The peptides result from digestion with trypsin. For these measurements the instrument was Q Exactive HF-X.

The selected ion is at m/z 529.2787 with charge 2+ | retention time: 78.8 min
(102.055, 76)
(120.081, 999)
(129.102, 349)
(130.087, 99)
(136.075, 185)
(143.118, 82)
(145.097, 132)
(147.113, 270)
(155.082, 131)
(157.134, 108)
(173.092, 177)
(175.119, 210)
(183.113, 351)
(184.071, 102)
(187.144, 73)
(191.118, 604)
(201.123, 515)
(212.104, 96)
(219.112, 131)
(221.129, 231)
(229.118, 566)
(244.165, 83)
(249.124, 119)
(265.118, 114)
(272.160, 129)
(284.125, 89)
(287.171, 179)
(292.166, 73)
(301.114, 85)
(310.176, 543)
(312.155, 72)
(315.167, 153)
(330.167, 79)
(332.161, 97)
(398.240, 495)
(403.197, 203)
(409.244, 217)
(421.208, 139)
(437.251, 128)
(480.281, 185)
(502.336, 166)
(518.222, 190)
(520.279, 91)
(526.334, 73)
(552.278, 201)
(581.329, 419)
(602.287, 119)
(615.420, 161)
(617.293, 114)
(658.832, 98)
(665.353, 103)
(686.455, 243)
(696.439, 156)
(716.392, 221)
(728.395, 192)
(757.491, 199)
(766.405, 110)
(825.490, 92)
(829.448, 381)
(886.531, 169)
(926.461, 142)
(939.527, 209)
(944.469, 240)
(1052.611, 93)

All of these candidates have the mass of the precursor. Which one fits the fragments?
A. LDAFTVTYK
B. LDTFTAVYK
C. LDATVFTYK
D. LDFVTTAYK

B, that is, LDTFTAVYK. A count of matched b and y ions gives 5 for A, 10 for B, 5 for C and 5 for D.

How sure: confident
Identified fragments:
m/z 120.081: immonium F
m/z 129.102: y1-18
m/z 130.087: y1-17
m/z 136.075: immonium Y
m/z 145.097: internal TA-28
m/z 147.113: y1
m/z 155.082: internal TA-18
m/z 173.092: internal TA
m/z 201.123: a2
m/z 221.129: internal TF-28
m/z 229.118: b2
m/z 249.124: internal TF
m/z 272.160: internal TAV
m/z 292.166: y2-18
m/z 310.176: y2
m/z 312.155: b3-18
m/z 330.167: b3
m/z 409.244: y3
m/z 421.208: internal TFTA
m/z 480.281: y4
m/z 520.279: precursor-18^2
m/z 581.329: y5
m/z 728.395: y6
m/z 829.448: y7
m/z 926.461: y8-18
m/z 944.469: y8